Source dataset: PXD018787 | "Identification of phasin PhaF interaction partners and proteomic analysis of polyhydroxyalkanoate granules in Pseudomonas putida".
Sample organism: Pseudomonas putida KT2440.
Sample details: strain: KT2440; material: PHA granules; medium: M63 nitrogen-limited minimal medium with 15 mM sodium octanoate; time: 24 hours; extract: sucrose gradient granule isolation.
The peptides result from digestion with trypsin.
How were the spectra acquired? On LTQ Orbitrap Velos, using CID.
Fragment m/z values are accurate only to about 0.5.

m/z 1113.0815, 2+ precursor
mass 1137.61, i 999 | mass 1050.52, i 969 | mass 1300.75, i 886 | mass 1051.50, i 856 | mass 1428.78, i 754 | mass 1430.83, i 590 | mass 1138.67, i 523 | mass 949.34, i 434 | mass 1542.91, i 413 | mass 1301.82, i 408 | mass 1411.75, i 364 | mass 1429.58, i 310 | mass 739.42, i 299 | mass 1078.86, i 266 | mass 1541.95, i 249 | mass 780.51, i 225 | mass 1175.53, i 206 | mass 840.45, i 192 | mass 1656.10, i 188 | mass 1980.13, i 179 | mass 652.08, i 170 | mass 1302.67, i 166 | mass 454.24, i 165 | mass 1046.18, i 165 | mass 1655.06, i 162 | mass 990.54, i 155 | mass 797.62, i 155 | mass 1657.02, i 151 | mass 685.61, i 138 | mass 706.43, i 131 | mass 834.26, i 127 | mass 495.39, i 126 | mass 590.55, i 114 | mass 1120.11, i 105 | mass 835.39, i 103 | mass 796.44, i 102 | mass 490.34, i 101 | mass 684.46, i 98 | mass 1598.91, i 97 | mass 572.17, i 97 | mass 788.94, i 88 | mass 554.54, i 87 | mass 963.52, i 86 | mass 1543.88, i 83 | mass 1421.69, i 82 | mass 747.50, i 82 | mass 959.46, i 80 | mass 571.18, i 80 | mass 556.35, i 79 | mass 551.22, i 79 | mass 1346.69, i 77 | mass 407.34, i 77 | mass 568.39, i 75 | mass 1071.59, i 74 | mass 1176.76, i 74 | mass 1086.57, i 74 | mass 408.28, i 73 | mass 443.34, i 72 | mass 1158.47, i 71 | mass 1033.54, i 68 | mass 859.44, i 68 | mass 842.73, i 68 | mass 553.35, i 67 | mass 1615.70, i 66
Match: NDVLELIQYSPITEQVHAR (0.99)
PTMs: none; Theoretical neutral mass: 2224.1488 Da; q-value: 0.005; Protein match: Poly(3-hydroxyalkanoate) polymerase 1 (phaA, Q88D25); Taxon: Pseudomonas putida; Residues the ladder does not order: N1-V3, L4-E5, P11-I12, Q15-H17, A18-R19
Peak labels: b5-H2O 553.35, b5 571.18, b6 684.46, y6 739.42, b7-NH3 780.51, b7 797.62, y7 840.45, y16²⁺ 949.34, b17²⁺ 990.54, y9-NH3 1033.54, y9 1050.52, b9-NH3 1071.59, y10 1137.61, y10 isotope 1138.67, b10-NH3 1158.47, b10 1175.53, y11 1300.75, y11 isotope 1301.82, y12-NH3 1411.75, y12 1428.78, y13 1541.95, b14-NH3 1598.91, b14 1615.70, y14 1655.06, y14 isotope 1656.10, b17 1980.13